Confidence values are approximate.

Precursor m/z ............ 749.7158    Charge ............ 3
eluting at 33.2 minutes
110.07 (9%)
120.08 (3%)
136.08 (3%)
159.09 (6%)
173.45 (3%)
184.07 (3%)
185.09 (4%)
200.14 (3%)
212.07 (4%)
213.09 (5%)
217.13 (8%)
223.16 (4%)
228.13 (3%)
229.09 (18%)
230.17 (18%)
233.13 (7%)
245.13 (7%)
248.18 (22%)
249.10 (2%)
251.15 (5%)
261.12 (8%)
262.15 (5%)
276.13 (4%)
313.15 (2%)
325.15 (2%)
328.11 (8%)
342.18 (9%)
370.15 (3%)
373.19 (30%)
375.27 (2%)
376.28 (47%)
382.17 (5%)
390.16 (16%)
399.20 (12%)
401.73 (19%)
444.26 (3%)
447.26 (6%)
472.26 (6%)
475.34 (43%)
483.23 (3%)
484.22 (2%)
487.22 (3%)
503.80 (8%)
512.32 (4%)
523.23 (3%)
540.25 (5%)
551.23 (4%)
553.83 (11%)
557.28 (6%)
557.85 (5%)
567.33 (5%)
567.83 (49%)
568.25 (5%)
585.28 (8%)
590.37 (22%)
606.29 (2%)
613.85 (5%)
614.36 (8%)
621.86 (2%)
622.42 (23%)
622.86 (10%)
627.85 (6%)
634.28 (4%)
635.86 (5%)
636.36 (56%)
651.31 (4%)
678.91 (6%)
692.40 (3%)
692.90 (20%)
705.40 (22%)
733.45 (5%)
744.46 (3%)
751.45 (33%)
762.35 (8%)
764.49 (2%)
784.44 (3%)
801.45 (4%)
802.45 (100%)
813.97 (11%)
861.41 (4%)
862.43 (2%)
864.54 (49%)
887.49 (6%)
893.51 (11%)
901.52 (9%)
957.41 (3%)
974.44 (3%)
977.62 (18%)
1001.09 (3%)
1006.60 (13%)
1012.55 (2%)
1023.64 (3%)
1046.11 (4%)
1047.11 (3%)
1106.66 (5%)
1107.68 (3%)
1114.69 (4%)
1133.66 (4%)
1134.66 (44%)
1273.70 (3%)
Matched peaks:
802.45,y5
376.28,y1
475.34,y2
373.19,internal-PFQ
705.40,y4
590.37,y3
401.73,y5^2
230.17,cleaved tag
229.09,b2
390.16,internal-PYE
399.20,b4
901.52,y6
342.18,b3
585.28,b5
762.35,internal-PYEPFQ
328.11,internal-PDD
159.09,imm(W)
472.26,internal-PFQV
557.28,a5
382.17,b4-NH3
568.25,b5-NH3
212.07,b2-NH3
120.08,imm(F)
1273.70,y9
136.08,imm(Y)
487.22,internal-PYEP
957.41,b8-NH3
784.44,y5-H2O
974.44,b8
325.15,b3-NH3
1012.55,y7-NH3
Peptide call: NNLGWPYEPFQVPDDVK[+229.1629] (very strong, 99%)
Calculated monoisotopic mass: 2246.1211 Da
Share of listed intensity explained: 42%
Bonds covered: 11 of 16
Measured neutral mass: 2246.126 Da

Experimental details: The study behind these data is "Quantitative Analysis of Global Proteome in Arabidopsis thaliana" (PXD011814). Derived from Arabidopsis thaliana. Recorded for this sample: material: seedling. Protease: trypsin. For these measurements the instrument was Q Exactive and fragmentation was done by HCD.